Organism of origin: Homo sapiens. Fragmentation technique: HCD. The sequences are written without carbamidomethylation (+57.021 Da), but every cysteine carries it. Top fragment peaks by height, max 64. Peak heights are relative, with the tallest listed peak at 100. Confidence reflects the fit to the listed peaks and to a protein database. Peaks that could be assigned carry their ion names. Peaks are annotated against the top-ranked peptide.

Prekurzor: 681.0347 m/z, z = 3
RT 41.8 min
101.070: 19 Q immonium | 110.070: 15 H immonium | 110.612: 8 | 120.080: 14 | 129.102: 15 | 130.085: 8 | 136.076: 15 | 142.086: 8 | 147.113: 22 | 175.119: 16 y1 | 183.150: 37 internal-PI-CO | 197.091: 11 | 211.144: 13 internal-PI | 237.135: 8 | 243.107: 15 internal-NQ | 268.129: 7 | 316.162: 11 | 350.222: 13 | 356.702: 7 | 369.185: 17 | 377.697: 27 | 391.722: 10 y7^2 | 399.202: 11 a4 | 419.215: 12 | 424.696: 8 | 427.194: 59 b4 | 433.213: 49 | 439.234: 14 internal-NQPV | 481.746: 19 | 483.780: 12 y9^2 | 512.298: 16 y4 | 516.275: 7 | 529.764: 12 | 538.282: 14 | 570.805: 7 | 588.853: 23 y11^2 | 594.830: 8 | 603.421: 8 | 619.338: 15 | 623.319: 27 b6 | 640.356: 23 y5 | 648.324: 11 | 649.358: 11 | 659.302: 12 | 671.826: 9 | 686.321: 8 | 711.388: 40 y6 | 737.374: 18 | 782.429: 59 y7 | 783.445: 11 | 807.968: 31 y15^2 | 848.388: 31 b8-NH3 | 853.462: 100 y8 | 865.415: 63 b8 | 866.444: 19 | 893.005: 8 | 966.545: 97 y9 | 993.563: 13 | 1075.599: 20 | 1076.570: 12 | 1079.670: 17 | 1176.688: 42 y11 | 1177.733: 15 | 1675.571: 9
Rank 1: PSNQPVNQPILAAAQSLHR
Conf.: 0.99
Monoisotopic mass: 2040.0865 Da; Intensity explained: 59%; Bonds covered: 10 of 18; Protein: Vinculin (VCL, P18206); Location: 957-975; Observed mass: 2040.082 Da; Order not shown by the fragments: P1-Q4, P5-V6, N7-Q8, P9-I10, S16-H18